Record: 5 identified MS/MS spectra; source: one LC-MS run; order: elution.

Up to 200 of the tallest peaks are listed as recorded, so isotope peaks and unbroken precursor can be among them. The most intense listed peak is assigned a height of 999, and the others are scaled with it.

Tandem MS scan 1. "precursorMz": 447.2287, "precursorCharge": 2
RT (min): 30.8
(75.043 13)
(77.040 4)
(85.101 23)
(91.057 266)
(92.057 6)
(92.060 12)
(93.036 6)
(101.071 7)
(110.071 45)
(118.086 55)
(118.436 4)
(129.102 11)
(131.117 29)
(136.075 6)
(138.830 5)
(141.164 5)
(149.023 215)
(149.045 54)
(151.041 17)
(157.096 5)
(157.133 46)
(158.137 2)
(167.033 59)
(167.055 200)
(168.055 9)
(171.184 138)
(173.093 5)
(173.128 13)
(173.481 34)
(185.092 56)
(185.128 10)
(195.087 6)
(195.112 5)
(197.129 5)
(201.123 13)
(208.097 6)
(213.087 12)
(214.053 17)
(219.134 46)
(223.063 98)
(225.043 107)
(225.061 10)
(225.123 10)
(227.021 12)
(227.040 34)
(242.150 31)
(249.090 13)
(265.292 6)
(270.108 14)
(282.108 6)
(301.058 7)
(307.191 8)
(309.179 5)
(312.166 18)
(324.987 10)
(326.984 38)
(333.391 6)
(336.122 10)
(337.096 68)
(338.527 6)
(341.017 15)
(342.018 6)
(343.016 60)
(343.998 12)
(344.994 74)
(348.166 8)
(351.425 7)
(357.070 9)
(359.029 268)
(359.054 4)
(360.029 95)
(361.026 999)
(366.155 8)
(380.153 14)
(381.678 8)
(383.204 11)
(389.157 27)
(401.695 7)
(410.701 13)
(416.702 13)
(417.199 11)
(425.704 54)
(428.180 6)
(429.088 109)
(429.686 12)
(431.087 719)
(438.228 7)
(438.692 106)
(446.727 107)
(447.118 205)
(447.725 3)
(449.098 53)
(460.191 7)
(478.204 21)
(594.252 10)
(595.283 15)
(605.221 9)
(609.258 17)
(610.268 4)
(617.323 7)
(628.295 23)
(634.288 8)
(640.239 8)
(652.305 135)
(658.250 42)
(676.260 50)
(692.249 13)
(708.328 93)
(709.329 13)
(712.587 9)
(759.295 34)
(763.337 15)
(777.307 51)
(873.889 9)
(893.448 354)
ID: LQGPDAHGV [0.90]
Elemental formula: C38H60N12O13; Calculated mass: 892.4403 Da
Fragment ions: 101.071: Imm-Q, 110.071: Imm-H, 118.086: y1, 157.096: y2-H2O, 225.123: b2-NH3, 242.150: b2, 312.166: y3, 381.678: y8-H2O++, 383.204: y4, 595.283: y6, 634.288: y7-H2O, 652.305: y7, 763.337: y8-NH3, 893.448: prec

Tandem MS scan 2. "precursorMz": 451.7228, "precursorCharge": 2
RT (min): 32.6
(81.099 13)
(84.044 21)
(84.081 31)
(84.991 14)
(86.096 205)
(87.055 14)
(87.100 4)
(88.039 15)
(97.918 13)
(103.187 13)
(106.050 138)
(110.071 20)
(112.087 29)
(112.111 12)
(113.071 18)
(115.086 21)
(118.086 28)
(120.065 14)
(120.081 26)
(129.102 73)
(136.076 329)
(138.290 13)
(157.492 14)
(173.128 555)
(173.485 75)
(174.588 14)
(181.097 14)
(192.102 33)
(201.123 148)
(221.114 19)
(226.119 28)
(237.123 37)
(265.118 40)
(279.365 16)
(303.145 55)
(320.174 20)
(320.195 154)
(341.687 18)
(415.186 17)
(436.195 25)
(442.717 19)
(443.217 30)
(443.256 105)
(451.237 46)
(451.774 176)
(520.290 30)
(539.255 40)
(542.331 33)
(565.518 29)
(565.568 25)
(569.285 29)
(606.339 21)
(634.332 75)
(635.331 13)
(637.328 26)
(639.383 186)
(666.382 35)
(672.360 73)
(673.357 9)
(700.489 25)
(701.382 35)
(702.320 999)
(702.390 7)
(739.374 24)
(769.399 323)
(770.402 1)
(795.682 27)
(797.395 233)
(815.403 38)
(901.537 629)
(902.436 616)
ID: SLYRGGYS [0.95]
Elemental formula: C40H59N11O13; Calculated mass: 901.4294 Da
Fragment ions: 86.096: Imm-L/I, 87.100: Imm-L/I isotope, 88.039: y1-H2O, 106.050: y1, 112.087: Imm-R-NH3, 136.076: Imm-Y, 173.128: a2, 201.123: b2, 320.174: internal YR, 442.717: prec-H2O++, 520.290: b4, 539.255: y5, 606.339: a6, 634.332: b6, 635.331: b6 isotope, 702.320: y6, 769.399: a7, 770.402: a7 isotope, 797.395: b7, 815.403: y7, 902.436: prec

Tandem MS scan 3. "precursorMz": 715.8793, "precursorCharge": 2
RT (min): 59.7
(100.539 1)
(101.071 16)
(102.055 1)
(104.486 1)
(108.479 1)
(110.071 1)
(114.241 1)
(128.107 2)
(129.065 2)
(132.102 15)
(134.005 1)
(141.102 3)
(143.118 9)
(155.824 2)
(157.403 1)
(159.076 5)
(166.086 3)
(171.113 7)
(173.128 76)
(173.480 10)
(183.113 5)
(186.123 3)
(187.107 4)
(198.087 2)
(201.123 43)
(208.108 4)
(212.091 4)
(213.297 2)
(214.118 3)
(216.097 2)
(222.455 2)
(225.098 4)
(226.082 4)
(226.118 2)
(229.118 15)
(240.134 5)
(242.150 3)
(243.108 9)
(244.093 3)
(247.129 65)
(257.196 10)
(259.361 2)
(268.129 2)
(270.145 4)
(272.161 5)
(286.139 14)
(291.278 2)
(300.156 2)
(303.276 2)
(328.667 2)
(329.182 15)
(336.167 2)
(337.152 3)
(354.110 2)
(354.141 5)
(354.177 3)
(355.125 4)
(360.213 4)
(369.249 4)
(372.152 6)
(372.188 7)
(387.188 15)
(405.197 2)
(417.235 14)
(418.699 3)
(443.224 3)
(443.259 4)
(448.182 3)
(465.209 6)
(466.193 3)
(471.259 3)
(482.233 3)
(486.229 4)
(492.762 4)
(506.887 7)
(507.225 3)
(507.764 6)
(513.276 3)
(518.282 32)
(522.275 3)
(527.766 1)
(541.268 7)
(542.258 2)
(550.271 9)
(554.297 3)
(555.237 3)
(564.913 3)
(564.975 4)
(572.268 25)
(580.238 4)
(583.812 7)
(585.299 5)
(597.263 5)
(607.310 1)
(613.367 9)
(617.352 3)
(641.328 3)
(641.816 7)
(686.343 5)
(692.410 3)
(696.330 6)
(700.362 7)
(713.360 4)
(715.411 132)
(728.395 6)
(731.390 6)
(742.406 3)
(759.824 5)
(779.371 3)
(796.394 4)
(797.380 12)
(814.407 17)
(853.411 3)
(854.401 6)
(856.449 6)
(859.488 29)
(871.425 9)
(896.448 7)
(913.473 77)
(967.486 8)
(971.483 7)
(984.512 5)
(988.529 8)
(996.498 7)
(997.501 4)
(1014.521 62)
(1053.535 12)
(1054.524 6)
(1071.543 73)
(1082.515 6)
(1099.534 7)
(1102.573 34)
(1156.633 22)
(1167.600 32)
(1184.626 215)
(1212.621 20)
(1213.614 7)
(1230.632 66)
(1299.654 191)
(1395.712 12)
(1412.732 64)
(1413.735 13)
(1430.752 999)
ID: SIQNEKNVTGLDL [0.99]
Elemental formula: C60H103N17O23; Calculated mass: 1429.7413 Da
Fragment ions: 101.071: Imm-Q, 102.055: Imm-E, 132.102: y1, 143.118: internal GL-CO, 159.076: internal TG, 171.113: internal GL, 173.128: a2, 183.113: b2-H2O, 186.123: internal NV-CO, 201.123: b2, 214.118: internal NV, 216.097: internal NE-CO, 226.082: internal NE-H2O, 229.118: y2-H2O, 242.150: internal IQ, 243.108: internal QN, 244.093: internal NE, 247.129: y2, 272.161: internal TGL, 286.139: internal GLD, 329.182: b3, 354.141: internal QNE-H2O, 354.177: internal NEK-H2O, 360.213: y3, 372.152: internal QNE, 372.188: internal NEK, 387.188: internal TGLD, 417.235: y4, 443.224: b4, 443.259: internal KNVT, 471.259: internal EKNV, 486.229: internal NEKN, 507.764: b9++, 518.282: y5, 527.766: b10-NH3++, 555.237: b5-NH3, 572.268: b5, 583.812: b11-H2O++, 607.310: y11-NH3++, 617.352: y6, 641.328: b12-H2O++, 641.816: b12-NH3++, 700.362: b6, 731.390: y7, 796.394: b7-H2O, 797.380: b7-NH3, 814.407: b7, 859.488: y8, 896.448: b8-NH3, 913.473: b8, 988.529: y9, 1014.521: b9, 1053.535: b10-H2O, 1054.524: b10-NH3, 1071.543: b10, 1102.573: y10, 1156.633: a11, 1167.600: b11-NH3, 1184.626: b11, 1212.621: y11-H2O, 1213.614: y11-H2O isotope, 1230.632: y11, 1299.654: b12, 1430.752: prec

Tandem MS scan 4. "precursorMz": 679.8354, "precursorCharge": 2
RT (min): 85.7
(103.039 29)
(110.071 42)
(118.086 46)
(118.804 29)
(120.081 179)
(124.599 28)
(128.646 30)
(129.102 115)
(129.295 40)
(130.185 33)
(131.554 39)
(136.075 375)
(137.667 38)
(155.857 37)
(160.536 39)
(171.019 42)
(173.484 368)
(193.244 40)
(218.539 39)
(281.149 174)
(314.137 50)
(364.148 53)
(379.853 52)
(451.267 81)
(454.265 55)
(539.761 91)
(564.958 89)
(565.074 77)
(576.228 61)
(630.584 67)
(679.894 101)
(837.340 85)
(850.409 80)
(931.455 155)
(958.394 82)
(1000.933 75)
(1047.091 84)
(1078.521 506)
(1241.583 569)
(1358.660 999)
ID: KLPDTFDNFYV [0.85]; alternatively something unlisted [0.15]
Elemental formula: C65H91N13O19; Calculated mass: 1357.6554 Da
Fragment ions: 118.086: y1, 120.081: Imm-F, 136.075: Imm-Y, 281.149: y2, 314.137: internal PDT, 364.148: internal DTF, 454.265: b4, 539.761: b9++, 576.228: internal PDTFD, 931.455: b8, 1078.521: b9, 1241.583: b10, 1358.660: prec

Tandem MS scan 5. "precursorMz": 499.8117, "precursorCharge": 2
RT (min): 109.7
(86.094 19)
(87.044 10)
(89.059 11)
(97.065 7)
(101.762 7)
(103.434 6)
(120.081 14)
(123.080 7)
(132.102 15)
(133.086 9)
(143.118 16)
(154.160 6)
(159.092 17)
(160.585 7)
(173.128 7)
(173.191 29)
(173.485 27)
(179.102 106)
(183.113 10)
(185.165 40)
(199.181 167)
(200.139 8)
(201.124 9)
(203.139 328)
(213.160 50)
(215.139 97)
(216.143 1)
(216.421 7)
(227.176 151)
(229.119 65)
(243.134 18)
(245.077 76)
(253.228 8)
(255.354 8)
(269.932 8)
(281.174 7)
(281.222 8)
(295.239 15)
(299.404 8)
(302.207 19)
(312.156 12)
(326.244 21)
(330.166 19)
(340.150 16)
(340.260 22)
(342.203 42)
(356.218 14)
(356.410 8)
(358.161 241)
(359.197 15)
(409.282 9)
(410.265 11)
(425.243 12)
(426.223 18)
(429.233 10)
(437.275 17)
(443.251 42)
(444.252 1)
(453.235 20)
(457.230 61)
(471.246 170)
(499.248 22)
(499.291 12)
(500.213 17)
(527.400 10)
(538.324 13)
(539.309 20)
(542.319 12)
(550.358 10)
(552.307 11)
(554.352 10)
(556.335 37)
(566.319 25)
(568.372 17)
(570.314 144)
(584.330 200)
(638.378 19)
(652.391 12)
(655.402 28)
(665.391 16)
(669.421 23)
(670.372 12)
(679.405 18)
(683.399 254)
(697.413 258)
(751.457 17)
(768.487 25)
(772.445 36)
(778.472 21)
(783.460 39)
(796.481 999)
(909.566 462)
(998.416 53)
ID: LLLDELVAL [0.95]
Elemental formula: C47H83N9O14; Calculated mass: 997.6059 Da
Fragment ions: 132.102: y1, 185.165: internal LV-CO, 199.181: a2, 201.124: internal LD-CO, 203.139: y2, 213.160: internal LV, 215.139: internal EL-CO, 216.143: internal EL-CO isotope, 227.176: b2, 229.119: internal LD, 243.134: internal EL, 245.077: internal DE, 302.207: y3, 340.150: internal LDE-H2O, 340.260: b3, 342.203: internal LLD, 358.161: internal LDE, 437.275: b4-H2O, 457.230: internal DELV, 471.246: internal LLDE, 556.335: a5, 566.319: b5-H2O, 584.330: b5, 669.421: a6, 679.405: b6-H2O, 697.413: b6, 768.487: a7, 772.445: y7, 778.472: b7-H2O, 796.481: b7

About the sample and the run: This one is from Homo sapiens. Sample conditions: run type: fraction series; strain: SK-N-MC expressing HLA-A*02:01; material: cells; health: Ewing sarcoma; treatment: untreated; extract: HLA class I peptides (bb7.2 immunoprecipitation); fraction: 1. Proteolytic digestion was not part of the sample preparation. The measurements were made on Orbitrap Fusion.